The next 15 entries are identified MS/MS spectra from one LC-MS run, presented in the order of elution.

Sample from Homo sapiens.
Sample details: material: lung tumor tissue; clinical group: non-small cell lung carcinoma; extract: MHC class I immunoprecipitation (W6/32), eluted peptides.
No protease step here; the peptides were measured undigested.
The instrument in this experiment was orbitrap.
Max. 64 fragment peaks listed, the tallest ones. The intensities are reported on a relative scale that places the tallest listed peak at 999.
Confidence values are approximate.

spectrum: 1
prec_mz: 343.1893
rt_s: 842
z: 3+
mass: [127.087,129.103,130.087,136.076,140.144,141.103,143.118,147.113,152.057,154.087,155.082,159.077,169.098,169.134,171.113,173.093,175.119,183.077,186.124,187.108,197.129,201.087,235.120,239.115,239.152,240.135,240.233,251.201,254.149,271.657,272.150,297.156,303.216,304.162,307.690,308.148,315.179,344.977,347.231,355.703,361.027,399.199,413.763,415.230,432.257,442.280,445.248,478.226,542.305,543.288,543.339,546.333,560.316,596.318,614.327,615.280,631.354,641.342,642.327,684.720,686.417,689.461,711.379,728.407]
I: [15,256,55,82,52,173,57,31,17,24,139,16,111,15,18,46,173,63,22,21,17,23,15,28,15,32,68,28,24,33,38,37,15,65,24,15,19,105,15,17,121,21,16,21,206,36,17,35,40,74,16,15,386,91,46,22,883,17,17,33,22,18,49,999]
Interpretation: EAVPAQKER (99%)
From protein: A-kinase anchor protein 12 (AKAP12, Q02952)
Peak assignments:
141.103	internal PA-CO
143.118	internal AV-CO
169.098	internal PA
169.134	internal VP-CO
171.113	internal AV
173.093	a_2
175.119	y_1
183.077	b_2-H2O
197.129	internal VP
201.087	b_2
271.657	y_4-H2O^2
272.150	y_4-NH3^2
297.156	internal PAQ
304.162	y_2
355.703	y_6-H2O^2
415.230	y_3-NH3
432.257	y_3
542.305	y_4-H2O
543.288	y_4-NH3
560.316	y_4
614.327	y_5-NH3
631.354	y_5
711.379	y_6-NH3
728.407	y_6

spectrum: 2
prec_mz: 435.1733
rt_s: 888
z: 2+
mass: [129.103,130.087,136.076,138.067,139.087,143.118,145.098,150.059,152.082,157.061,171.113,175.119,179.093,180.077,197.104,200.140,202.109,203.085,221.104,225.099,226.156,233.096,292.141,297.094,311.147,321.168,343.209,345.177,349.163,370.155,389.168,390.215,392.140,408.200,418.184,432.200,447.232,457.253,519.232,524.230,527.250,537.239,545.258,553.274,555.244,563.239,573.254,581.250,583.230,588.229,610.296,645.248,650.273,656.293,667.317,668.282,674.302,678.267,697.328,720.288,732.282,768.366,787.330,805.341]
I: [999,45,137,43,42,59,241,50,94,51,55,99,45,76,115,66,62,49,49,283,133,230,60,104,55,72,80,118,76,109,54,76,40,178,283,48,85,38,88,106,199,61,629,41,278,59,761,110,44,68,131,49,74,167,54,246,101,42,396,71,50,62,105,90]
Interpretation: HSGPGHM(ox)M (95%)
From protein: Scaffold attachment factor B1 (SAFB, Q15424)
Peak assignments:
150.059	y_1
197.104	a_2
225.099	b_2
233.096	y_2-CH4SO
292.141	internal PGH
297.094	y_2
349.163	internal GPGH
370.155	y_3-CH4SO
418.184	b_5-H2O
524.230	y_5-CH4SO
545.258	a_6
555.244	b_6-H2O
573.254	b_6
581.250	y_6-CH4SO
588.229	y_5
645.248	y_6
656.293	b_7-CH4SO
668.282	y_7-CH4SO
720.288	b_7
732.282	y_7

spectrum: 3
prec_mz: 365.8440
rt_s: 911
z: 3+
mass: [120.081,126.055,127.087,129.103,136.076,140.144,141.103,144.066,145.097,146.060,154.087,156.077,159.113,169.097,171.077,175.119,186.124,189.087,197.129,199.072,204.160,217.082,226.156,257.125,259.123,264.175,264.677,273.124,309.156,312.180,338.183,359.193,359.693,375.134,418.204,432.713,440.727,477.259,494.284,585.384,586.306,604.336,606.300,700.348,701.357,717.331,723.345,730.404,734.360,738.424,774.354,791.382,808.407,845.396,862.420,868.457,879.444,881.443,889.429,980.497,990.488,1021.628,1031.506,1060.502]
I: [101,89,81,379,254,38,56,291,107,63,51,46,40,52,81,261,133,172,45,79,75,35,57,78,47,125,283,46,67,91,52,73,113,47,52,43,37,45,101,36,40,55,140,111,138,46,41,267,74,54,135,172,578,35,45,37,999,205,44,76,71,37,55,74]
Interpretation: DTAGQERYR (99%)
Peak assignments:
136.076	imm Y
175.119	y_1
189.087	a_2
199.072	b_2-H2O
217.082	b_2
257.125	internal AGQ
338.183	y_2
477.259	y_3-NH3
494.284	y_3
606.300	y_4-NH3
734.360	y_5-NH3
791.382	y_6-NH3
808.407	y_6
862.420	y_7-NH3
879.444	y_7
980.497	y_8

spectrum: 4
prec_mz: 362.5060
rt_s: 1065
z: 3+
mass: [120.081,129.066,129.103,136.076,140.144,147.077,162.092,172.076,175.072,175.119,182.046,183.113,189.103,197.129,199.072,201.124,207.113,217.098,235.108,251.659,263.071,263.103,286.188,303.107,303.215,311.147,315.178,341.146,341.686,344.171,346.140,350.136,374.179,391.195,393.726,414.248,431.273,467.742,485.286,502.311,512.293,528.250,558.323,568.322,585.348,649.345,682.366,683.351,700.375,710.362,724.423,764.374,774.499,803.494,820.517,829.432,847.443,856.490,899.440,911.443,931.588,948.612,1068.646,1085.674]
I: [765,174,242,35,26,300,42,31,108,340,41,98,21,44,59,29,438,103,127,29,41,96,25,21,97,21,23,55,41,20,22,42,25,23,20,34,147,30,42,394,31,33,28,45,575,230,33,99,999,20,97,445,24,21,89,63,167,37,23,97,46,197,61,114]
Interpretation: SSFDM(ox)AQKR (99%)
From protein: Regulator of G-protein signaling 5 (RGS5, O15539)
Peak assignments:
120.081	imm F
147.077	a_2
175.072	b_2
175.119	y_1
251.659	y_4^2
286.188	y_2-NH3
303.215	y_2
350.136	internal SFD
374.179	y_6-NH3^2
414.248	y_3-NH3
431.273	y_3
485.286	y_4-NH3
502.311	y_4
585.348	y_5-CH4SO
649.345	y_5
700.375	y_6-CH4SO
764.374	y_6
847.443	y_7-CH4SO
911.443	y_7

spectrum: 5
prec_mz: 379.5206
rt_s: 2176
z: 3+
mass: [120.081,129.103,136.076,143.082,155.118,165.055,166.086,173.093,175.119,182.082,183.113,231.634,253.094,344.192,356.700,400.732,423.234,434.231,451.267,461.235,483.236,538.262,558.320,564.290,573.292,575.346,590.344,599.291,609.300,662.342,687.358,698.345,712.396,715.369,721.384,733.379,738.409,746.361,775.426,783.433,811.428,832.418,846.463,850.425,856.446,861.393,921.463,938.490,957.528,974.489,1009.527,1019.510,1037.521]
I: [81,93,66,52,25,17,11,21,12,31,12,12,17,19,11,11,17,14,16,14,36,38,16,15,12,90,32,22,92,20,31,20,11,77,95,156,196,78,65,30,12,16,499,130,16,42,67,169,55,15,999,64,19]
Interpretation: KFDHADRTF (90%)
From protein: Lipopolysaccharide-responsive and beige-like anchor protein (LRBA, P50851)
Peak assignments:
120.081	imm F
166.086	y_1
423.234	y_3
538.262	y_4
599.291	b_5
609.300	y_5
746.361	y_6
861.393	y_7

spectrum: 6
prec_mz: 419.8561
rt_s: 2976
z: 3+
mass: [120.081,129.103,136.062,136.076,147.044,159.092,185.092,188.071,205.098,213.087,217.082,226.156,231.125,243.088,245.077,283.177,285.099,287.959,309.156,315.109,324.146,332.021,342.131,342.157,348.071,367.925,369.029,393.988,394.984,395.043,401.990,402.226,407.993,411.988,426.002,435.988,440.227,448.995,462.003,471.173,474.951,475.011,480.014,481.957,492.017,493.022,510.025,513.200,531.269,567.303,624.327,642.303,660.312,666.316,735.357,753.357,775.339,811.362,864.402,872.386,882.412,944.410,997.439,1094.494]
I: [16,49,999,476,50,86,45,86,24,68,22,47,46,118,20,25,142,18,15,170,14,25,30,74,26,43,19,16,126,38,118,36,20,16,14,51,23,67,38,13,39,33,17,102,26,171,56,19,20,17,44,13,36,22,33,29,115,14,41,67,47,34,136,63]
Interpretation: YPDEEGPKHW (99%)
Peak assignments:
136.076	imm Y
159.092	imm W
205.098	y_1
283.177	internal GPK
324.146	y_2-H2O
342.131	internal PDE
342.157	y_2
471.173	internal PDEE
567.303	y_4
624.327	y_5
735.357	y_6-H2O
864.402	y_7-H2O
882.412	y_7
997.439	y_8
1094.494	y_9

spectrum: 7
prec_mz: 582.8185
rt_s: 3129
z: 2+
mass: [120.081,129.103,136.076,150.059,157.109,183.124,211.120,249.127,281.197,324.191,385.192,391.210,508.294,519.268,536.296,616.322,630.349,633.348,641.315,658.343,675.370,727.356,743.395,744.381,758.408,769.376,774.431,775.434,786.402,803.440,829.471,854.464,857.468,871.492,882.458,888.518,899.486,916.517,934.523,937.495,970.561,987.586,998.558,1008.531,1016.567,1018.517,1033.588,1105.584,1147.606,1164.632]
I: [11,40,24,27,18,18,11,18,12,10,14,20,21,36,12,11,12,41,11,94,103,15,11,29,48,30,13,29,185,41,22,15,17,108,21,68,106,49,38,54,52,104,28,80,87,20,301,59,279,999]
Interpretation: RAYQRQLVM (99%)
From protein: Protein transport protein Sec24D (SEC24D, O94855)
Peak assignments:
136.076	imm Y
150.059	y_1
211.120	b_2-NH3
249.127	y_2
391.210	b_3
508.294	b_8^2
519.268	b_4
658.343	b_5-NH3
675.370	b_5
774.431	y_6
786.402	b_6-NH3
888.518	a_7
899.486	b_7-NH3
916.517	b_7
937.495	y_7
998.558	b_8-NH3
1008.531	y_8
1164.632	p

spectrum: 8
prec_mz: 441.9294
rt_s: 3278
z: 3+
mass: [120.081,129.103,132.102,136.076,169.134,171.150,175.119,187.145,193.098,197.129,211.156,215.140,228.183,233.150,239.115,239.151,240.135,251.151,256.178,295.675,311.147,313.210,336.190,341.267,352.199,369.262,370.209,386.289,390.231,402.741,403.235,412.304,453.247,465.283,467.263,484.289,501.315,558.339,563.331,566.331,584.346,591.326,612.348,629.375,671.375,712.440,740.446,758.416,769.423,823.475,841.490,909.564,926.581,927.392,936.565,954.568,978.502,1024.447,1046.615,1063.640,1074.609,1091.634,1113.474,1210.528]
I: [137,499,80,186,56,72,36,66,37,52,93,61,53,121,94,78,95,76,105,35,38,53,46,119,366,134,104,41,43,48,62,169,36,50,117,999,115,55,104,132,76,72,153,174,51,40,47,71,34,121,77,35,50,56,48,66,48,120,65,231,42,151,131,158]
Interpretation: RVIDQKTLHTL (99%)
From protein: Epiplakin (EPPK1, P58107)
Peak assignments:
120.081	b_2-NH3^2
132.102	y_1
215.140	y_2-H2O
228.183	a_2
233.150	y_2
239.115	internal HT
239.151	b_2-NH3
251.151	internal LH
256.178	b_2
341.267	a_3
352.199	y_3-H2O
369.262	b_3
370.209	y_3
453.247	internal TLHT
465.283	y_4-H2O
467.263	b_4-NH3
484.289	b_4
566.331	y_5-H2O
584.346	y_5
612.348	b_5
712.440	y_6
740.446	b_6
823.475	b_7-H2O
841.490	b_7
926.581	a_8
936.565	b_8-H2O
954.568	b_8
1063.640	a_9
1074.609	b_9-NH3
1091.634	b_9

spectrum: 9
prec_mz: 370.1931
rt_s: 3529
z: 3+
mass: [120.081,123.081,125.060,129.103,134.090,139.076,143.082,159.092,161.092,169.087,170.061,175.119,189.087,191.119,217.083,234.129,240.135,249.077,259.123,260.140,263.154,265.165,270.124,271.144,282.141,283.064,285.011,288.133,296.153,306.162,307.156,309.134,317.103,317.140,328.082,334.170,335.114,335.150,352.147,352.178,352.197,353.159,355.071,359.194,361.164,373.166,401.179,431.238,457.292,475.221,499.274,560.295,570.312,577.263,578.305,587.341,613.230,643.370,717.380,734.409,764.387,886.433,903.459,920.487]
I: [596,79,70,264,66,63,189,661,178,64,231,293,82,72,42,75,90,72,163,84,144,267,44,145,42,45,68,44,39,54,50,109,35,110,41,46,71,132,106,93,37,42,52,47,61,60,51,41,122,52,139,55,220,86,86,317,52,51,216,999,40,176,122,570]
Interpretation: STWFANARR (99%)
Peak assignments:
120.081	imm F
159.092	imm W
161.092	a_2
175.119	y_1
189.087	b_2
260.140	internal TW-CO
270.124	internal TW-H2O
288.133	internal TW
359.194	y_6-NH3^2
499.274	y_4-NH3
570.312	y_5-NH3
587.341	y_5
717.380	y_6-NH3
734.409	y_6
903.459	y_7-NH3
920.487	y_7

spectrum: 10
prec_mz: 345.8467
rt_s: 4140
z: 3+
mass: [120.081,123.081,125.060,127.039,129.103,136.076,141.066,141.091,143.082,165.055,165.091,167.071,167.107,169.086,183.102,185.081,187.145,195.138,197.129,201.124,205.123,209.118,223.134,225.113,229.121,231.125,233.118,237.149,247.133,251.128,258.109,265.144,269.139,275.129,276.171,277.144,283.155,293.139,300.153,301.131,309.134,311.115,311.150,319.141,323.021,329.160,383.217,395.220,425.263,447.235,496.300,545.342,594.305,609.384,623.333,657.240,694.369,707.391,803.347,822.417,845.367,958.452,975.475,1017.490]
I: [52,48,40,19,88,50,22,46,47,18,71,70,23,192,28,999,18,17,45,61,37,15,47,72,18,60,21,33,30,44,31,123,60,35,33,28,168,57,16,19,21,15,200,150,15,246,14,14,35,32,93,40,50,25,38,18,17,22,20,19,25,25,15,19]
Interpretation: AAADIFKHY (90%)
From protein: Cohesin subunit SA-1 (STAG1, Q8WVM7)
Peak assignments:
120.081	imm F
136.076	imm Y
143.082	b_2
301.131	y_2-H2O
319.141	y_2
447.235	y_3
594.305	y_4
707.391	y_5
822.417	y_6

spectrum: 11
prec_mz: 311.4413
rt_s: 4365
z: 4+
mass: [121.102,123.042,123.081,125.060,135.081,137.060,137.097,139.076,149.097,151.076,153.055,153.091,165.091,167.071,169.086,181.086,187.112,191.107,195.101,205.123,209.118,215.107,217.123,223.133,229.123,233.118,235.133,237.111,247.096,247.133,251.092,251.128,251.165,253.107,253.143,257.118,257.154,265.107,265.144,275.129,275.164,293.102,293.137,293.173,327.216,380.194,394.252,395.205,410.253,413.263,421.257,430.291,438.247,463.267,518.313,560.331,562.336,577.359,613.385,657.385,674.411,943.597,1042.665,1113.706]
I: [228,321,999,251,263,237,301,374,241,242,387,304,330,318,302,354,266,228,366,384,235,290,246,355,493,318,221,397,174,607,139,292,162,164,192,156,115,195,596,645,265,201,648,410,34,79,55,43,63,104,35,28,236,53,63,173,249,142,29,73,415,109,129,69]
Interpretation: EAVRLPFVRR (90%)
From protein: Kelch-like protein 21 (KLHL21, Q9UJP4)
Peak assignments:
394.252	y_6^2
413.263	y_3-NH3
430.291	y_3
438.247	b_4-H2O
560.331	y_4-NH3
577.359	y_4
657.385	y_5-NH3
674.411	y_5
943.597	y_7
1042.665	y_8
1113.706	y_9

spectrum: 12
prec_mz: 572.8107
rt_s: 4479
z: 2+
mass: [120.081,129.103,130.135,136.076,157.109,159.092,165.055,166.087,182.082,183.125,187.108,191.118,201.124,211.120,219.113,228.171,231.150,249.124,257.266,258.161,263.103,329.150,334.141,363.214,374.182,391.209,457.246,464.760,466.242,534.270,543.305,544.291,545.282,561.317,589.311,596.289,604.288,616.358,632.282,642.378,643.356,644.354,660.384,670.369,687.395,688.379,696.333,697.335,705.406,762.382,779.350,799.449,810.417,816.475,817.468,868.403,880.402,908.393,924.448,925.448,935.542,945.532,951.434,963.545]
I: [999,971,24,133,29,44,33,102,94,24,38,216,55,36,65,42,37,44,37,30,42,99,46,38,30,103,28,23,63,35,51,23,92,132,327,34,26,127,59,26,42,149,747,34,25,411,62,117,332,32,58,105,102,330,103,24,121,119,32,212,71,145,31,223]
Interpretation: RAYPTVKFY (99%)
From protein: DnaJ homolog subfamily C member 10 (DNAJC10, Q8IXB1)
Peak assignments:
120.081	imm F
136.076	imm Y
182.082	y_1
211.120	b_2-NH3
329.150	y_2
363.214	a_3
374.182	b_3-NH3
391.209	b_3
457.246	y_3
561.317	a_5
589.311	b_5
660.384	a_6
670.369	b_6-H2O
688.379	b_6
799.449	b_7-NH3
816.475	b_7
935.542	a_8
945.532	b_8-H2O
963.545	b_8
Probable co-eluting peptide: AFDLTEQRY, 2+, precursor 571.78. Ions: b_2 219.113, b_3 334.141, y_3 466.242, y_5 696.333, y_7 924.448

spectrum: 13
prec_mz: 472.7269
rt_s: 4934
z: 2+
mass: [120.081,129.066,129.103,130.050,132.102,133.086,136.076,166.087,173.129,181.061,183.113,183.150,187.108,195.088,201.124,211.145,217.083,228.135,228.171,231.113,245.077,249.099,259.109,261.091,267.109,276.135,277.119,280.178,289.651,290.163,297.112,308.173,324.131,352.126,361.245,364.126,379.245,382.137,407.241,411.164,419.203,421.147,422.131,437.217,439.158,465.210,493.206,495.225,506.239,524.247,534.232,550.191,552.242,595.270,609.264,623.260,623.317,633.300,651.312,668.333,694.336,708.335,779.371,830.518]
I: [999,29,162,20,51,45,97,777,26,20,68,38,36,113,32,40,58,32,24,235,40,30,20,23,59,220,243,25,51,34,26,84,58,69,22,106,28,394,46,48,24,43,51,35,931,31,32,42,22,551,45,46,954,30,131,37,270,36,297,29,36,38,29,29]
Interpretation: DEHGLVQF (99%)
From protein: Alpha-2-macroglobulin (A2M, P01023)
Peak assignments:
120.081	imm F
166.087	y_1
195.088	internal HG
217.083	a_2
228.135	internal VQ
245.077	b_2
249.099	internal EH-H2O
267.109	internal EH
276.135	y_2-H2O
277.119	y_2-NH3
308.173	internal HGL
324.131	internal EHG
364.126	b_3-H2O
382.137	b_3
407.241	internal HGLV
411.164	a_4
421.147	b_4-H2O
437.217	internal EHGL
439.158	b_4
524.247	a_5
534.232	b_5-H2O
552.242	b_5
623.317	a_6
633.300	b_6-H2O
651.312	b_6
779.371	b_7

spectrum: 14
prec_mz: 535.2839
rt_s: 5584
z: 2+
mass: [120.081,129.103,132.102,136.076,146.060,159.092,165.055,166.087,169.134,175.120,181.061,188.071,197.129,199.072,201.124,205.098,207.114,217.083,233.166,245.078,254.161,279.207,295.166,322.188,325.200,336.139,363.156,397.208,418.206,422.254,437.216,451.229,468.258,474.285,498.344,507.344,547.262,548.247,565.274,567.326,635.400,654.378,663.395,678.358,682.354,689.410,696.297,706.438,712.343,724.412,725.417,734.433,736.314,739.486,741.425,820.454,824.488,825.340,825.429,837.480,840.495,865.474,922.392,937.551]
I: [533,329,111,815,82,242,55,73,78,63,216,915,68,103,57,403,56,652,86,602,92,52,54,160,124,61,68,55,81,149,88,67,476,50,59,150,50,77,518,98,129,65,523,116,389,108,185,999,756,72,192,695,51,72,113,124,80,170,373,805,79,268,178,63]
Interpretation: RPAPIQAMW (99%)
From protein: UDP-N-acetylglucosamine--peptide N-acetylglucosaminyltransferase 110 kDa subunit (OGT, O15294)
Peak assignments:
159.092	imm W
205.098	y_1
254.161	b_2
325.200	b_3
336.139	y_2
422.254	b_4
635.400	a_6
663.395	b_6
706.438	a_7
734.433	b_7
837.480	a_8
865.474	b_8

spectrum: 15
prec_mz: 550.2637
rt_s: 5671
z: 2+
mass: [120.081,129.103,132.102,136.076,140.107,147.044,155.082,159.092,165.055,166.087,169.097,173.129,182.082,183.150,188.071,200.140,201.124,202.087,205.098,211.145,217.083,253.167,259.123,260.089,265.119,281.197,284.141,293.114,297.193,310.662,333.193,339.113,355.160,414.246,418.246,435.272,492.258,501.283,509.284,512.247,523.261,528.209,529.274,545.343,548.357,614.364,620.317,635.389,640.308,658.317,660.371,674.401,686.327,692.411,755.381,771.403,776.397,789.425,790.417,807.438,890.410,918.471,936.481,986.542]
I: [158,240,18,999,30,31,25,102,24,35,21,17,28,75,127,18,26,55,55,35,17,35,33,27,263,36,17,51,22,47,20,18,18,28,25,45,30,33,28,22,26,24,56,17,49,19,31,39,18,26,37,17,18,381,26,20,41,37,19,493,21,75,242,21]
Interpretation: APWEDPAKW (90%)
From protein: Neuron navigator 2 (NAV2, Q8IVL1)
Peak assignments:
159.092	imm W
169.097	b_2
205.098	y_1
333.193	y_2
501.283	y_4
Probable co-eluting peptide: YEDGSIRIF, 2+, precursor 550.27. Ions: y_1 166.087, b_2 293.114, y_3 435.272, y_4 548.357, y_5 635.389, y_6 692.411, y_7 807.438, y_8 936.481